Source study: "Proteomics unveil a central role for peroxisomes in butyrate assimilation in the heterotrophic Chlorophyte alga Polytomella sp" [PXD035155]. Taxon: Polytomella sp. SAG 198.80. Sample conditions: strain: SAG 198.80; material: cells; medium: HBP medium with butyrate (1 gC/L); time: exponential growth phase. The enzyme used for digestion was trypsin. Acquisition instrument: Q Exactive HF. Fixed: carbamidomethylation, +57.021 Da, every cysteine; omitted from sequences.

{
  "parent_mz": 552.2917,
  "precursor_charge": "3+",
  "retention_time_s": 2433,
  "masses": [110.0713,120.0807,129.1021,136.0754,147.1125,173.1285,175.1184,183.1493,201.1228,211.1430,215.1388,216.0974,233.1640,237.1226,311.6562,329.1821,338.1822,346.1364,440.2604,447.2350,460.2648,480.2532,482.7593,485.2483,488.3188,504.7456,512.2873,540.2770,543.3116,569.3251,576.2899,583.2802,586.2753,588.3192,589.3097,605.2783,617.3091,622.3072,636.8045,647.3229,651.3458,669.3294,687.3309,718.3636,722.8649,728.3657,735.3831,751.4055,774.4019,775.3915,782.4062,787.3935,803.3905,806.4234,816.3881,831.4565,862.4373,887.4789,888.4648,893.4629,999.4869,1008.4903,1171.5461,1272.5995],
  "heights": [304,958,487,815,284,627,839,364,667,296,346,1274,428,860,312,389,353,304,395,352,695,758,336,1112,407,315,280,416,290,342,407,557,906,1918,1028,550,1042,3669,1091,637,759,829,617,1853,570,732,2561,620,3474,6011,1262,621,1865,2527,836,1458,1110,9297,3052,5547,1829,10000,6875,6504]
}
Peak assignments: 175.1184 is y1+ +R; 338.1822 is y2+ +Y; 485.2483 is y3+ +F; 622.3072 is y4+ +H; 311.6562 is y4++; 735.3831 is y5+ +L; 806.4234 is y6+ +A; 893.4629 is y7+ +S; 447.2350 is y7++; 1008.4903 is y8+ +D; 504.7456 is y8++; 1171.5461 is y9+ +Y; 586.2753 is y9++; 1272.5995 is y10+ +T; 636.8045 is y10++; 605.2783 is y4-NH3+; 718.3636 is y5-NH3+; 129.1021 is a2+; 215.1388 is internal LT; 110.0713 is immonium H; 120.0807 is immonium F; 136.0754 is immonium Y
Best match: VGILTYDSALHFYR
ID confidence: very strong
Formula: C78H115N19O21
Matched intensity: 49%
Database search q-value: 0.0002
Measured neutral mass: 1653.853 Da
Order not fixed by the main ion series: V1-L4